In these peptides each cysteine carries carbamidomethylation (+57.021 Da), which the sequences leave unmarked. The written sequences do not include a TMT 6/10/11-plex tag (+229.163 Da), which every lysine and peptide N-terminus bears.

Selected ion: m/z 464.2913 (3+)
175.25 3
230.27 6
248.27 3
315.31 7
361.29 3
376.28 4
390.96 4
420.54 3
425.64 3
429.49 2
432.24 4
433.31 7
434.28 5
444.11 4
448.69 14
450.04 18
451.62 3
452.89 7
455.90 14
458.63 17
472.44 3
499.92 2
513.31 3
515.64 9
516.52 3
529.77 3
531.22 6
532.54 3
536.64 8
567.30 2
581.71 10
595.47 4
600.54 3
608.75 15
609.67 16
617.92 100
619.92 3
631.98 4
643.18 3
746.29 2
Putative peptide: MAVTNLKR, 0.99
PTMs: only the fixed ones; Chemical formula: C55[13C]8H113N15[15N]2O15S; Monoisotopic mass: 1389.8532 Da; Backbone bonds with an ion: 5 of 7; Protein: Exocyst complex component 2 (EXOC2, Q96KP1); Location: 185-192; Observed mass: 1389.852 Da
Annotated peaks:
| m/z | ion |
|---|---|
| 515.64 | y7++ |
| 361.29 | b1 |
| 432.24 | b2 |
| 531.22 | b3 |
| 746.29 | b5 |
| 608.75 | b7++ |
| 513.31 | b3-H2O |
| 458.63 | precursor-H2O+++ |

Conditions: Sample source (organism): Homo sapiens. Recorded for this sample: run type: fraction series; material: hiPSC-derived pancreatic endocrine cells and adult pancreatic islets (mixed in TMT pool); extract: basic pH reversed-phase peptide fraction. Enzymatic digestion was performed using trypsin. Instrument = Orbitrap Fusion; fragmentation = CID. MS2 resolution: low (0.5 m/z tolerance).